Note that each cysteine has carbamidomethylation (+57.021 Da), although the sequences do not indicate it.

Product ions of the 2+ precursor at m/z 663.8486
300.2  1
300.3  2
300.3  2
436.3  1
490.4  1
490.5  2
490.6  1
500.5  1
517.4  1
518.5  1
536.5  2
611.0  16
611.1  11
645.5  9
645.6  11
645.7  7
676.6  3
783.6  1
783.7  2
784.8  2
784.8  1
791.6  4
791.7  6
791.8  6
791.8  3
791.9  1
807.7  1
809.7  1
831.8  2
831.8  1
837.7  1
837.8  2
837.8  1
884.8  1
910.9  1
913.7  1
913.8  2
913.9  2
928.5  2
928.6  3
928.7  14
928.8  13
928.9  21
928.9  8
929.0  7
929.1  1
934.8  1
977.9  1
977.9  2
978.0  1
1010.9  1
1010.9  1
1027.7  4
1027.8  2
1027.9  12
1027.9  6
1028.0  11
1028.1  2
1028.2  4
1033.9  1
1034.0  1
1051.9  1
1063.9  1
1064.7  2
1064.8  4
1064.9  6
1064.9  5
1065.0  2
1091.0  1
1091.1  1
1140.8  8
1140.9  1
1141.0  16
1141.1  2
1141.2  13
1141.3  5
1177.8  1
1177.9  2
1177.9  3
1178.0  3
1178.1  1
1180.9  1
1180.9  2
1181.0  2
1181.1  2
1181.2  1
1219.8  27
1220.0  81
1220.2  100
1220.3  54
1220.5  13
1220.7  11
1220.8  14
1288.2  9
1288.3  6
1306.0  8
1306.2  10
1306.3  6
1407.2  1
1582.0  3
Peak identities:
676.6: y6
791.7: y7
928.9: y8
1027.9: y9
1141.0: y10
Candidates:
1. SVIVHDGETIEK (moderate)

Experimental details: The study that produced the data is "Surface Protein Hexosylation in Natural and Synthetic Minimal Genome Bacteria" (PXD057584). Species in the dataset: Mycoplasmoides genitalium G37 and Mycoplasma mycoides subsp. capri str. GM12. The study tests whether the surface protein hexosylation system, which uses hexoses cleaved from exogenous oligosaccharides, is conserved in minimal-genome mycoplasmas, including the synthetic minimal bacterium JCVI-Syn3A. Membrane-enriched proteins were digested and analysed by LC-MS/MS to find hexosylated peptides and sites. Stationary-phase cells grown in SP4 with maltose, PBS-washed, osmotically lysed, membranes pelleted at 36,000 x g; Rapigest, reduction/alkylation, trypsin/Lys-C digest, C18 cleanup; nanoLC C18 on Orbitrap Velos Pro, top-18 CID DDA. Sample details: strain: JCVI-Syn3A; material: membrane-enriched cell fraction; genotype: synthetic minimal genome; medium: SP4 medium with 3 mg/mL maltose; time: stationary phase; extract: trypsin/Lys-C digest, C18 cleanup. Protein digestion was performed with trypsin. The peptides were measured on LTQ Orbitrap Velos Pro. Expect fragment mass errors of up to 0.5 m/z.